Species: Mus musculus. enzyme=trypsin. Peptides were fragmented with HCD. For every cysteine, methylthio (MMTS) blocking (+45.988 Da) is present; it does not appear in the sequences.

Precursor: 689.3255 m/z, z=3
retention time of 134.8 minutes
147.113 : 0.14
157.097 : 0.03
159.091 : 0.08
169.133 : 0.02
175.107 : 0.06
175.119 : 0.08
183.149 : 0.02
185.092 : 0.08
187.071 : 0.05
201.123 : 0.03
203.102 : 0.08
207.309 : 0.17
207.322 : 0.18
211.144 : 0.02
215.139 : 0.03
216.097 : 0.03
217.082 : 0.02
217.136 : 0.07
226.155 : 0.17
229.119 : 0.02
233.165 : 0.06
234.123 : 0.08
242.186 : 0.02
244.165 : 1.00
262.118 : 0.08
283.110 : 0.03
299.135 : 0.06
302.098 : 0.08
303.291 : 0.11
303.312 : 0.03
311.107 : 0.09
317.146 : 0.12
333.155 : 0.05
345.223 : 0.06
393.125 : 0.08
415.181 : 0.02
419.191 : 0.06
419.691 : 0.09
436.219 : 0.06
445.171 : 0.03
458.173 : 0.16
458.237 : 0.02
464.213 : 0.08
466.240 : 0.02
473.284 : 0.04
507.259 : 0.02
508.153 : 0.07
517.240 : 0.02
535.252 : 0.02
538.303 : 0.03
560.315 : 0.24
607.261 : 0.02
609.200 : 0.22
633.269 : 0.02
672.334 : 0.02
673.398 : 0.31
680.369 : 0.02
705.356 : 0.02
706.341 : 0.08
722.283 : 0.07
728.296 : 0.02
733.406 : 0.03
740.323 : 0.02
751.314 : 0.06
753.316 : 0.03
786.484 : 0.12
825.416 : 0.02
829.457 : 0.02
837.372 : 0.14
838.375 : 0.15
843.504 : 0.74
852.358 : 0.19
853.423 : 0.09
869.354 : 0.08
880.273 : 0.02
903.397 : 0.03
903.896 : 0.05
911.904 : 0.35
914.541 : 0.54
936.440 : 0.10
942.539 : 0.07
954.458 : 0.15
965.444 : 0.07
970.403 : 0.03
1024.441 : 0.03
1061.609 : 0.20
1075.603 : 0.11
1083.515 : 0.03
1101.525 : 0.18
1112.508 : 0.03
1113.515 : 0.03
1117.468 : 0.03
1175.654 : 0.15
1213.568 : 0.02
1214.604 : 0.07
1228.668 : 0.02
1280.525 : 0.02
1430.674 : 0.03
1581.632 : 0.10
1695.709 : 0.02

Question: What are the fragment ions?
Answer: y1 +K at 147.113 | y2 +P at 244.165 | y6 at 751.314 | y7 +T at 852.358 | y8 +I at 965.444 | y9 +F at 1112.508 | y10 +T at 1213.568 | b2 +KI at 242.186 | b6 at 706.341 | b8 +FT at 954.458 | b9 +F at 1101.525 | b10 +I at 1214.604 | b12 +TD at 1430.674 | b15++ +CKD at 911.904 | y2-H2O at 226.155 | y15-H2O++ at 903.896 | b8-H2O at 936.440 | b9-H2O at 1083.515 | b15-NH3++ at 903.397 | internal-GDE at 302.098 | internal-DCK at 393.125 | internal-IGDE at 415.181 | internal-DCKD at 508.153 | y9 isotope at 1113.515

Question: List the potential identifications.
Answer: KIGDEYFTFITDCKDPK
Match probability: 99%
Other contenders: none close
Likely co-fragmented peptide: TTNFAGILSQGLR [z=2] - y1 at 175.119 | b2 at 203.102 | b3 at 317.146 | y3 at 345.223 | b4 at 464.213 | y4 at 473.284 | b5 at 535.252 | y5 at 560.315 | y6 at 673.398 | b7 at 705.356 | y7 at 786.484 | y8 at 843.504 | y9 at 914.541 | y10 at 1061.609 | y11 at 1175.654